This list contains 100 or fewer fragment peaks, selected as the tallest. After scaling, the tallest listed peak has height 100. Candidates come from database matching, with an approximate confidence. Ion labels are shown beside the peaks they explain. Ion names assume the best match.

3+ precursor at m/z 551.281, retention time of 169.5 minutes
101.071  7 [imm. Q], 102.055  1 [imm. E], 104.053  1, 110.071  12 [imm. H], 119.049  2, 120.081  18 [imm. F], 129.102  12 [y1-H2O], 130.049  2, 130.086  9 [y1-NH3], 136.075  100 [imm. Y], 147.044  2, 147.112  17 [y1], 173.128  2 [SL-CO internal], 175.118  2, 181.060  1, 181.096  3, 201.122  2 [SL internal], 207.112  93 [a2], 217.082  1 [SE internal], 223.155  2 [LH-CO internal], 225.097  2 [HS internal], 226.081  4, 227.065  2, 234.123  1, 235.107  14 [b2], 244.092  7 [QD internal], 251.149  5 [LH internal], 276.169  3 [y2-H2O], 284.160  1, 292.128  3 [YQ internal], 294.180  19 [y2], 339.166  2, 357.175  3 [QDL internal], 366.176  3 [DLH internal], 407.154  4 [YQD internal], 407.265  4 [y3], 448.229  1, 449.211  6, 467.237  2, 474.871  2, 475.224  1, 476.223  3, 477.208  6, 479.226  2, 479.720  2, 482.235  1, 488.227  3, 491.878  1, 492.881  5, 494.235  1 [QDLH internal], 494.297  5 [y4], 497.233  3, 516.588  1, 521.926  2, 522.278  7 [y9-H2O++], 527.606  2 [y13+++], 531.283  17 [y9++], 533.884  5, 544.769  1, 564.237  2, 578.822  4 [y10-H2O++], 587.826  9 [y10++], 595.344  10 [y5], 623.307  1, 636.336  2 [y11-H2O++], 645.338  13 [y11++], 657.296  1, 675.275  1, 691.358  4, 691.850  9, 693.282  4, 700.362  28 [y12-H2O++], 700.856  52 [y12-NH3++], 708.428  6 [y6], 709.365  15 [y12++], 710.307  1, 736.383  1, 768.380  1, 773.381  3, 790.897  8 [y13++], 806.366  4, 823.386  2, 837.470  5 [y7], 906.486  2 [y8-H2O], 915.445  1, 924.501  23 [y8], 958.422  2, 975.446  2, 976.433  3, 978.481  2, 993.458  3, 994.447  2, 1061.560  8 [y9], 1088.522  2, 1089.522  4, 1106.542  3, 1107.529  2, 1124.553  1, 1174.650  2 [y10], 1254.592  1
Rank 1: AYQDLHSEITSLFK
Estimated confidence: firm, 99%
PTMs: none | Calculated monoisotopic mass: 1650.8253 Da | Share of listed intensity explained: 81% | Measured neutral mass: 1650.821 Da | Stretches of unproven order: none

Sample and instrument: Material from Homo sapiens was analysed. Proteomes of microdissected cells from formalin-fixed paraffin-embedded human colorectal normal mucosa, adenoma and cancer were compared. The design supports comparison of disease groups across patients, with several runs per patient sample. Recorded for this sample: material: colorectal tissue, microdissected cells (FFPE); clinical group: cancer. Spectra were acquired by HCD fragmentation.